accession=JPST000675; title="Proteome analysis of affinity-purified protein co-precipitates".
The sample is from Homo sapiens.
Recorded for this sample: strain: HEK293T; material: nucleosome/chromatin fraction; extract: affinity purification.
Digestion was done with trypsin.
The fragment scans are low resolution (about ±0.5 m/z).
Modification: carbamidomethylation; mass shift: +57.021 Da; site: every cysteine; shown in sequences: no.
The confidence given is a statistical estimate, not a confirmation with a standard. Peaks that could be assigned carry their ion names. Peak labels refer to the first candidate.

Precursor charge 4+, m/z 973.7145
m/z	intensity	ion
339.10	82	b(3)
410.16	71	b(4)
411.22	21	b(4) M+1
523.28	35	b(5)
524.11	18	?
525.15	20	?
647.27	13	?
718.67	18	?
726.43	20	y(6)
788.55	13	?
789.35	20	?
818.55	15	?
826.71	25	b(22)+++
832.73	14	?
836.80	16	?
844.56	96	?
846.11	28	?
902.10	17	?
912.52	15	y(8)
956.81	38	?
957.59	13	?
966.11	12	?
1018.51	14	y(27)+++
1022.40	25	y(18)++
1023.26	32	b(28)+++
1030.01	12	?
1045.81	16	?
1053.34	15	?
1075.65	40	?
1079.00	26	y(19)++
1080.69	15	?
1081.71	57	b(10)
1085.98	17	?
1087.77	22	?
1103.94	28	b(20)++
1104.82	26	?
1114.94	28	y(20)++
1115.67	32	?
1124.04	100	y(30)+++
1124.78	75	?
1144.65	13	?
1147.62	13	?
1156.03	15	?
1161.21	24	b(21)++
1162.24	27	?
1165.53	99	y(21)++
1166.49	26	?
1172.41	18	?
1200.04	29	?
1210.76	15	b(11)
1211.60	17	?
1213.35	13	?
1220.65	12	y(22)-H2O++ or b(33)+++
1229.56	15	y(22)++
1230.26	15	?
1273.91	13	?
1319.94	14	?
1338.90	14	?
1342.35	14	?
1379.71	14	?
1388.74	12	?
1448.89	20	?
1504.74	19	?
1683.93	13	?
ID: [Gln->pyro-Glu]-QLNAIESTKIESHETANLQDDRNSQSSSVSYLESK - 99%
PTMs: cyclisation to pyroglutamate on the N-terminus | Calculated monoisotopic mass: 3890.8406 Da | Bond coverage: 17 of 34 | Neutral mass: 3890.829 Da